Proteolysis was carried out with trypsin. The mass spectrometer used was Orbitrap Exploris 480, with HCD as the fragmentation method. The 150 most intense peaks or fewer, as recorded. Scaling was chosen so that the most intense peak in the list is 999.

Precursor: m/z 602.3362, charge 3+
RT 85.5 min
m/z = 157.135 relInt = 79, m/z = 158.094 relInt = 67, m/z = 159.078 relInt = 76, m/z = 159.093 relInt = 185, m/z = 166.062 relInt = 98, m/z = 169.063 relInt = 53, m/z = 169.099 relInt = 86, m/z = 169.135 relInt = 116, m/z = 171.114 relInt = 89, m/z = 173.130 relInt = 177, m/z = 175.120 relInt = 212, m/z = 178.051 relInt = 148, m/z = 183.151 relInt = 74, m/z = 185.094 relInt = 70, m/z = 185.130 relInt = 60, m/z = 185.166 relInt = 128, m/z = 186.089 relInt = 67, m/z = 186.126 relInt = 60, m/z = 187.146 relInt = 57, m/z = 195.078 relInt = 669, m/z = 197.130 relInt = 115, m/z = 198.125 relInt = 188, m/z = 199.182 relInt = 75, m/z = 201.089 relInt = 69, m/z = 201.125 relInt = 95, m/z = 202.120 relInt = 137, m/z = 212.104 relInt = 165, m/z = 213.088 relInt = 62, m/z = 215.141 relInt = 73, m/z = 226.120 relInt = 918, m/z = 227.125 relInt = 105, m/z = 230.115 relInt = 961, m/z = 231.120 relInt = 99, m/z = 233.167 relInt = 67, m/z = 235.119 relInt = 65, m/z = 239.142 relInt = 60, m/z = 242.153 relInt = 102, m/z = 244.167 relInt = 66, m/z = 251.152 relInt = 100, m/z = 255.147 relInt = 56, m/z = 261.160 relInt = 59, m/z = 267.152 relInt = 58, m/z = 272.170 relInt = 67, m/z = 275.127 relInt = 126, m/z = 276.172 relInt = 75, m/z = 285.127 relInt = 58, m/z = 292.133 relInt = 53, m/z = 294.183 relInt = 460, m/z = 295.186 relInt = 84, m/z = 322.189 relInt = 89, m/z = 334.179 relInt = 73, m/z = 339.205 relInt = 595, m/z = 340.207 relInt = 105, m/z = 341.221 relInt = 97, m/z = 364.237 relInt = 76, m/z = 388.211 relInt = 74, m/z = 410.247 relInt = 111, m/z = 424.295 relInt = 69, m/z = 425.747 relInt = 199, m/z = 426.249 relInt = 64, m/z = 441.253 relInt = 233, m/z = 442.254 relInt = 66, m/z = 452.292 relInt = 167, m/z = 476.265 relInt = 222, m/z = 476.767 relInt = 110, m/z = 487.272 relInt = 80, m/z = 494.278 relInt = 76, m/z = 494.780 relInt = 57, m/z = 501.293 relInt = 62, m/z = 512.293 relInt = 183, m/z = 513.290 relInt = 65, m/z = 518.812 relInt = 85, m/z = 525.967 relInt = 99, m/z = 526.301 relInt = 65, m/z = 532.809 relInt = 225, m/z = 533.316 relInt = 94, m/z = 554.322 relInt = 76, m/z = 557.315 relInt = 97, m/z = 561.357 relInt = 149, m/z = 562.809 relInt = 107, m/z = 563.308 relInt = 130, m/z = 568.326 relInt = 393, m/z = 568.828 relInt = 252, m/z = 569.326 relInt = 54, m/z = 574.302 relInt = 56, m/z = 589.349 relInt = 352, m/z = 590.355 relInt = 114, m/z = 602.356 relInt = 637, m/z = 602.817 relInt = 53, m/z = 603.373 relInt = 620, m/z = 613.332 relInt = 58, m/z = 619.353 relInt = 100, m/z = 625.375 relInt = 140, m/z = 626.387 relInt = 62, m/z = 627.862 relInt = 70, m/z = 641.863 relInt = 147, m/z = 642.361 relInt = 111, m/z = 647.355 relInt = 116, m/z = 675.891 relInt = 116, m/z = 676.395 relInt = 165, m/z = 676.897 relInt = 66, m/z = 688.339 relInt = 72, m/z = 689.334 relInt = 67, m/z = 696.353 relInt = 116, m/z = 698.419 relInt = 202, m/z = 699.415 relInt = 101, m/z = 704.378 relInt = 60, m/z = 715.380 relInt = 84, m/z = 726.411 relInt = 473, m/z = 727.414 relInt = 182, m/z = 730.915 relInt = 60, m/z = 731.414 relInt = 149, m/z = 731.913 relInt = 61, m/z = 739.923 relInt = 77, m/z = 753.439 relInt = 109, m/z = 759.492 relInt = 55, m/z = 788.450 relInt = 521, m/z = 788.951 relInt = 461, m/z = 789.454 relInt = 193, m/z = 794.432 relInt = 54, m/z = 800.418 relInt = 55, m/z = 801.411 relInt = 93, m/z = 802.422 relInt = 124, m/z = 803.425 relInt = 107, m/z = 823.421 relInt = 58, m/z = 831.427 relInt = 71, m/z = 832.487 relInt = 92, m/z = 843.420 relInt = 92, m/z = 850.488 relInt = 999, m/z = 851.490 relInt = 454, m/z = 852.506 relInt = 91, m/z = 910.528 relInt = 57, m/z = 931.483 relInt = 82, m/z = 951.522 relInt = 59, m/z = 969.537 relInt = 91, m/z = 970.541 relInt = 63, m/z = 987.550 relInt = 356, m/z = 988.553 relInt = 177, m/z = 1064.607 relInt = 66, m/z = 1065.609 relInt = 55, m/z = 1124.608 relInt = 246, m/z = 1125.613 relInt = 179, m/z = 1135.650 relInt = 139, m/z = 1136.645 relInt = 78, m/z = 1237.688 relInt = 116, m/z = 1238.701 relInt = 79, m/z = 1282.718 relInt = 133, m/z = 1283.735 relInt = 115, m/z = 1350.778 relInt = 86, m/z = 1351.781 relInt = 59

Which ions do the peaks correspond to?
294.183 → y2 +FK
441.253 → y3 +F
512.293 → y4 +A
625.375 → y5 +L
753.439 → y6 +Q
850.488 → y7 +P
425.747 → y7++
987.550 → y8 +H
494.278 → y8++
1124.608 → y9 +H
562.809 → y9++
1237.688 → y10 +L
619.353 → y10++
1350.778 → y11 +L
675.891 → y11++
739.923 → y12++ +Q
788.450 → y13++ +P
525.967 → y13+++
230.115 → b2 +TQ
647.355 → b11++
276.172 → y2-H2O
731.414 → y12-NH3++
212.104 → b2-H2O
213.088 → b2-NH3
202.120 → a2
339.205 → int PQL
364.237 → int LLH
388.211 → int LHH
452.292 → int PQLL
476.265 → int HPQL
501.293 → int LLHH
557.315 → int PQLAF
589.349 → int PQLLH
704.378 → int PQLAFF
726.411 → int PQLLHH
231.120 → b2 13C
295.186 → y2 13C
340.207 → int PQL 13C
426.249 → y7++ 13C
442.254 → y3 13C
494.780 → y8++ 13C
526.301 → y13+++ 13C
563.308 → y9++ 13C
590.355 → int PQLLH 13C
676.395 → y11++ 13C
676.897 → y11++ 13C2
727.414 → int PQLLHH 13C
731.913 → y12-NH3++ 13C
788.951 → y13++ 13C
789.454 → y13++ 13C2
851.490 → y7 13C
988.553 → y8 13C
1125.613 → y9 13C
1238.701 → y10 13C
1351.781 → y11 13C

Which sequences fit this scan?
- TQPQLLHHPQLAFFK: firm